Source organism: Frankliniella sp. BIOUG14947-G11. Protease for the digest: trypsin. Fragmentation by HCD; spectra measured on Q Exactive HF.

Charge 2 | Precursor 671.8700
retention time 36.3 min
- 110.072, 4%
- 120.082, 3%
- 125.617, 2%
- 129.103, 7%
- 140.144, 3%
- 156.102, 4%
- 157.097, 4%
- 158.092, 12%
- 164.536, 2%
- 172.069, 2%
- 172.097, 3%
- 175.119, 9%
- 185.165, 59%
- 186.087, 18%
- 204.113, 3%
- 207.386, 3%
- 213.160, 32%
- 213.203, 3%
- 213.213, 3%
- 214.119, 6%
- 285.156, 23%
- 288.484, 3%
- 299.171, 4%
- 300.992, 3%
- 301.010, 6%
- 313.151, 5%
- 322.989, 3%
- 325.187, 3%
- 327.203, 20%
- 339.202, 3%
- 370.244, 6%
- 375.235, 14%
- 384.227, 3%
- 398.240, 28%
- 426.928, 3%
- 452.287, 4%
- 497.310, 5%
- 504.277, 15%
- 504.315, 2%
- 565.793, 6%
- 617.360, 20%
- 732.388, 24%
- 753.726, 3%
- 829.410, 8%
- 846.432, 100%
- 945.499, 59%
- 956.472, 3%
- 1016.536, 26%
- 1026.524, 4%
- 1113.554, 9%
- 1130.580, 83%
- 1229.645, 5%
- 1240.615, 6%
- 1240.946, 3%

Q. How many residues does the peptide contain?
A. Its length is 11 residues.

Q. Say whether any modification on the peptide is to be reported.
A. Yes. To report: lactylation on K10.

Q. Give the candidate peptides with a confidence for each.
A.
1. LVNAVNDIEK[Lactyl]R | fairly confident

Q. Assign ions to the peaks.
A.
  175.119 y_1
  375.235 y_2
  504.277 y_3
  617.360 y_4
  732.388 y_5
  846.432 y_6
  945.499 y_7
  1016.536 y_8
  1130.580 y_9
  565.793 y_9 2+
  1229.645 y_10
  213.160 b_2
  327.203 b_3
  398.240 b_4
  497.310 b_5
  158.092 y_1-NH3
  829.410 y_6-NH3
  1113.554 y_9-NH3
  185.165 a_2
  370.244 a_4
  186.087 int NA
  214.119 int VN
  285.156 int VNA
  384.227 int VNAV

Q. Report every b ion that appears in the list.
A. b2, b3, b4 and b5.

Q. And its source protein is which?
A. arginine kinase (LOC113213340, A0A9C6WRU5, Frankliniella occidentalis), residues 274 to 284 (other genes whose proteins hold it: 1).

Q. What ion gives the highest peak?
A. m/z: 846.432 | Ion: y_6 | Description: the last 6 residues (NDIEKR), charge 1+

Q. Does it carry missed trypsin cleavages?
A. None.